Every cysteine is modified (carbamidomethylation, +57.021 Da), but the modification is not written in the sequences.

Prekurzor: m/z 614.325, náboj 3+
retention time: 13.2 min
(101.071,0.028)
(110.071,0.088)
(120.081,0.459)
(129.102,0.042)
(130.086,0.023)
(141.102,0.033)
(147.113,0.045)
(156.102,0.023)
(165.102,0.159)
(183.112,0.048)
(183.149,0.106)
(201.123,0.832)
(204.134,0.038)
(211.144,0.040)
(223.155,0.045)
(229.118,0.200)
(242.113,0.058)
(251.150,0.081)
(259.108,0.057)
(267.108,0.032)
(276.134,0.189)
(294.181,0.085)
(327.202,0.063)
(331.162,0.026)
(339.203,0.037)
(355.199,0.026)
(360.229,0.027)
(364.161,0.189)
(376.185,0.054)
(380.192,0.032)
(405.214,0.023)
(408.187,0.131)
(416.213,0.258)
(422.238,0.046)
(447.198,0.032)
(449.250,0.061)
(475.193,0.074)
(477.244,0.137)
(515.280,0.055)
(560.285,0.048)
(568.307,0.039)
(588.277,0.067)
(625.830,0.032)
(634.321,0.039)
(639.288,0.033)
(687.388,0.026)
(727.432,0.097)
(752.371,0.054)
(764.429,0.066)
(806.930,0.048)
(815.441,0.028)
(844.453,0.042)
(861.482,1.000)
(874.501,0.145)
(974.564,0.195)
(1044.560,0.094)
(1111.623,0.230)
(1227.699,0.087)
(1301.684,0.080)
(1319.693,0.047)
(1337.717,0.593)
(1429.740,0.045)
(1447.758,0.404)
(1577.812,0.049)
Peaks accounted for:
- Imm-Q, 101.071
- Imm-H, 110.071
- Imm-F, 120.081
- y1-H2O, 129.102
- y1-NH3, 130.086
- y1, 147.113
- int. LP-CO, 183.149
- a2, 201.123
- int. LP, 211.144
- int. HL-CO, 223.155
- b2, 229.118
- int. HL, 251.150
- int. EH, 267.108
- int. FQ, 276.134
- y2, 294.181
- int. PLQ, 339.203
- int. PEH, 364.161
- b3, 376.185
- int. EHL, 380.192
- y3-NH3, 405.214
- y3, 422.238
- int. PEHL, 477.244
- int. PLQTQ, 568.307
- y5-NH3, 634.321
- y6, 764.429
- y13^2+, 806.930
- y7-NH3, 844.453
- y7, 861.482
- y8, 974.564
- y9, 1111.623
- y11, 1337.717
- y12-H2O, 1447.758
Interpretation: DLFQPEHLPLQTQFK [99%]
Mods: none
Molecular formula: C86H129N21O24
Monoisotopic mass: 1839.9519 Da
Matched intensity: 72%
Cleavages seen: 10 of 14
Neutral mass: 1839.953 Da
Residues whose order the peaks leave open: D1-L2, P5-E6, L10-T12

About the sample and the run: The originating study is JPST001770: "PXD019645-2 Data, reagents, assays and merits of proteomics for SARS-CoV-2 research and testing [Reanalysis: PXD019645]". The digesting enzyme was trypsin. Instrument = Orbitrap Fusion Lumos.